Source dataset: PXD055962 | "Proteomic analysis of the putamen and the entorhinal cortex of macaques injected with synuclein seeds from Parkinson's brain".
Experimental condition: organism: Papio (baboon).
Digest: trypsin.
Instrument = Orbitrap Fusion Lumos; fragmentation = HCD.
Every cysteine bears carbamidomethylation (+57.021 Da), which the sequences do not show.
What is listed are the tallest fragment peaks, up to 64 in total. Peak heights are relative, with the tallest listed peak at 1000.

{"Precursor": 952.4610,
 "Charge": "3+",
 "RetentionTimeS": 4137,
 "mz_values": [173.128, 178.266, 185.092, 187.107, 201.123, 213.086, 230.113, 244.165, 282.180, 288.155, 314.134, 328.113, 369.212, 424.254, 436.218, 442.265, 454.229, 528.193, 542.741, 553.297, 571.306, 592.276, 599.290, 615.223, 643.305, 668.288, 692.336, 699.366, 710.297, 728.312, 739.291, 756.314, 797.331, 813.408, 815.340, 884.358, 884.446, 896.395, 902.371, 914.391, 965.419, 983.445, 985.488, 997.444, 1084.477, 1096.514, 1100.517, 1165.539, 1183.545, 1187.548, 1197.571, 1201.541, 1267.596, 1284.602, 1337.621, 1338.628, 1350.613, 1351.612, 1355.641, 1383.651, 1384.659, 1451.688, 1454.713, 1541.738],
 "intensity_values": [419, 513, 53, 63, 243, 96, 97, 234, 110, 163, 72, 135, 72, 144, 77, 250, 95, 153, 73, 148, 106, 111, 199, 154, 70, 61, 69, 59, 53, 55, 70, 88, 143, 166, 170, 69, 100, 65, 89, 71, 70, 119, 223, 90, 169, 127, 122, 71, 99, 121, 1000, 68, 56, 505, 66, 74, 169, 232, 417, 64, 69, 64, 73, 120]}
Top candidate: SLSPDDAESLSVLSVASPDTANQEPTPK
Match confidence: 99%
Modified residues: none | Elemental formula: C120H195N31O49 | Monoisotopic mass: 2854.3720 Da | Precursor error: -3.8 ppm | Bonds covered: 17 of 27 | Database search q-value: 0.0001 | Measured neutral mass: 2854.361 Da
Identified fragments:
a2: 173.128
int SP: 185.092
int SV: 187.107
b2: 201.123
int PD: 213.086
y2: 244.165
b3: 288.155
int PDT: 314.134
int PDD: 328.113
y4-H2O: 424.254
y4: 442.265
int PDDAE: 528.193
y5-H2O: 553.297
y5: 571.306
y11(2+): 599.290
int PDDAES: 615.223
b7-H2O: 668.288
y6: 699.366
b8-H2O: 797.331
y7: 813.408
b8: 815.340
b9-H2O: 884.358
y8: 884.446
b9: 902.371
y9: 985.488
b10-H2O: 997.444
b11-H2O: 1084.477
y10: 1100.517
b12-H2O: 1183.545
y11: 1197.571
y12: 1284.602
y13-H2O: 1337.621
y13-H2O isotope: 1338.628
y13: 1355.641
b14-H2O: 1383.651
b14-H2O isotope: 1384.659
y14: 1454.713
y15: 1541.738